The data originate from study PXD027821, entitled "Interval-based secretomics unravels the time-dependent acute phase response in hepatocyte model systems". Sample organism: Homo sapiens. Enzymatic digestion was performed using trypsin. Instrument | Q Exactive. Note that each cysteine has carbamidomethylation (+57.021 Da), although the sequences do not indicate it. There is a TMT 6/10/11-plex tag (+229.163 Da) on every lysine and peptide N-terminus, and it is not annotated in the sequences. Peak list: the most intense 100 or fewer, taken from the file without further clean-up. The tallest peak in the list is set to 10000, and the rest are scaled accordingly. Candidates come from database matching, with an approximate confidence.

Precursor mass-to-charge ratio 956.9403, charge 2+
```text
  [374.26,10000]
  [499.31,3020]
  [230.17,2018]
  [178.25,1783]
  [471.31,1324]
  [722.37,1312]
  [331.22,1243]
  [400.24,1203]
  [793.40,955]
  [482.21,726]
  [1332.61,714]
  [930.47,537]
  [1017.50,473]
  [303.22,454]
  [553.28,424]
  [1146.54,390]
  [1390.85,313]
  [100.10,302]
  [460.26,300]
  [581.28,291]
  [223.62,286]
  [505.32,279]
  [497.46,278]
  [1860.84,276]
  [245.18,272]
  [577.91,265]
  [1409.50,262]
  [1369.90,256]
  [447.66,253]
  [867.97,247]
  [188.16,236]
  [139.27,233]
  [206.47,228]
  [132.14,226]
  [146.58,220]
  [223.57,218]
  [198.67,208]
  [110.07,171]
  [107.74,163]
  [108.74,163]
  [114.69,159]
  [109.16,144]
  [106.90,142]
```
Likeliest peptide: TECM(ox)ESFPHSSSLR, 0.90
PTMs: oxidation on M4
Theoretical neutral mass: 1911.8658 Da
Precursor error: +0.1 ppm
Matched intensity: 10%
Bond coverage: 4 of 13
Species: Homo sapiens
Fragment ions: 930.47 [y8]; 1017.50 [y9]; 1146.54 [y10]; 331.22 [b1]; 303.22 [a1]; 110.07 [H immonium]